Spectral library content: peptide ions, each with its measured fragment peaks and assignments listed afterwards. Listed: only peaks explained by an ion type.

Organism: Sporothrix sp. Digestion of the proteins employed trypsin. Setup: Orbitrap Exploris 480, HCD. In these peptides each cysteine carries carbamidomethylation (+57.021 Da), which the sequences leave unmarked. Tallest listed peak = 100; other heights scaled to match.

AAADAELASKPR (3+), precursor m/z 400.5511
143.081  22 b2
157.107  13 y1-H2O
158.092  13 y1-NH3
175.119  100 y1
258.108  8 internal AAD
272.168  10 y2
464.738  11 b10^2
487.291  11 y4
493.763  8 y9^2
558.339  30 y5
671.410  15 y6
800.451  9 y7
How sure: 99%

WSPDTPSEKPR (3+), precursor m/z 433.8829
159.092  82 imm(W)
175.119  65 y1
246.125  16 a2
272.171  32 y2
314.135  16 internal PDT
342.847  28 y9^3
357.200  34 y6^2
398.719  19 y7-H2O^2
407.727  15 y7^2
513.766  26 y9^2
529.306  13 y4
616.343  33 y5
713.396  100 y6
814.443  16 y7
929.466  24 y8
How sure: 99%

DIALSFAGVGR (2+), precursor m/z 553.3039
120.081  100 imm(F)
157.134  8 internal IA-CO
175.119  10 y1
185.128  7 internal IA
201.123  72 a2
229.119  48 b2
232.142  3 y2
300.156  32 b3
363.166  3 internal SFAG
388.231  11 y4
459.268  15 y5
606.336  17 y6
693.369  53 y7
806.451  26 y8
877.490  35 y9
How sure: 99%

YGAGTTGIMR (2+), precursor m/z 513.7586
136.076  100 imm(Y)
158.093  6 y1-NH3
175.119  29 y1
186.087  4 internal GAG
193.097  6 a2
221.091  19 b2
292.130  8 b3
423.221  5 y9-H2O^2
476.271  4 y4
577.317  7 y5
678.361  5 y6
717.370  4 y7-H2O
735.384  21 y7
806.421  10 y8
845.426  8 y9-H2O
863.441  22 y9
How sure: 99%

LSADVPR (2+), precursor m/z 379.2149
158.092  12 y1-NH3
173.129  57 a2
175.119  81 y1
183.114  19 b2-H2O
201.124  30 b2
244.165  23 a3
255.144  37 y2-NH3
272.170  36 y2
371.240  72 y3
557.305  62 y5
644.336  100 y6
How sure: 98%